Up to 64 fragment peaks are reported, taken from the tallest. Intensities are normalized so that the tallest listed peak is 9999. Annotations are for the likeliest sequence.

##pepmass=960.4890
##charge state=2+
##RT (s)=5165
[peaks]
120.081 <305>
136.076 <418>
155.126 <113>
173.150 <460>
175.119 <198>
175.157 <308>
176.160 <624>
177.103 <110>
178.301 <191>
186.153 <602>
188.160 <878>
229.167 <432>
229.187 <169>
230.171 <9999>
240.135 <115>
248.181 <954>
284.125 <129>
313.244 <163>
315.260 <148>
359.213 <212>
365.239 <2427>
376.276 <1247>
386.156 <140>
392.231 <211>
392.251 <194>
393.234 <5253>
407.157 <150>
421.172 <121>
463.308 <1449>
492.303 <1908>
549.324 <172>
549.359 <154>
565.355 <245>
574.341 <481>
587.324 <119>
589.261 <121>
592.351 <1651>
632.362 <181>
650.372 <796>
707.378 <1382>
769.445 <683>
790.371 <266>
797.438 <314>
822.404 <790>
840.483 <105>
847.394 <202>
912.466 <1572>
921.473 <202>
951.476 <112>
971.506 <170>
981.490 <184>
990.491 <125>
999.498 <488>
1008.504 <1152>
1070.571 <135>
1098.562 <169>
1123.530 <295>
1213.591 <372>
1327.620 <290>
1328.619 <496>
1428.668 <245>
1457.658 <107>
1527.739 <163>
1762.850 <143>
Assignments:
* 376.276 = y1
* 463.308 = y2
* 592.351 = y3
* 707.378 = y4
* 822.404 = y5
* 921.473 = y6
* 1008.504 = y7
* 1123.530 = y8
* 1327.620 = y10
* 1428.668 = y11
* 1527.739 = y12
* 393.234 = b1
* 492.303 = b2
* 650.372 = b4
* 797.438 = b5
* 912.466 = b6
* 999.498 = b7
* 1098.562 = b8
* 1213.591 = b9
* 1328.619 = b10
* 1457.658 = b11
* 574.341 = y3-H2O
* 990.491 = y7-H2O
* 632.362 = b4-H2O
* 981.490 = b7-H2O
* 365.239 = a1
* 565.355 = a3
* 769.445 = a5
* 971.506 = a7
* 1070.571 = a8
* 951.476 = parent-H2O++
* 407.157 = internal-GFDS
* 421.172 = internal-TGFD
* 120.081 = immonium F
* 136.076 = immonium Y
* 230.171 = intact tag
Candidate: (tmt)-YVTGFDSVDDESK(tmt)
Certainty: 0.99
Other candidates: none
Calculated mass: 1918.9566 Da | Matched intensity: 83% | Bonds covered: 12 of 12 | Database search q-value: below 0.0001

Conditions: The sample under study is from Mus musculus. Proteolysis was carried out with trypsin. MS instrument: Orbitrap Fusion Lumos.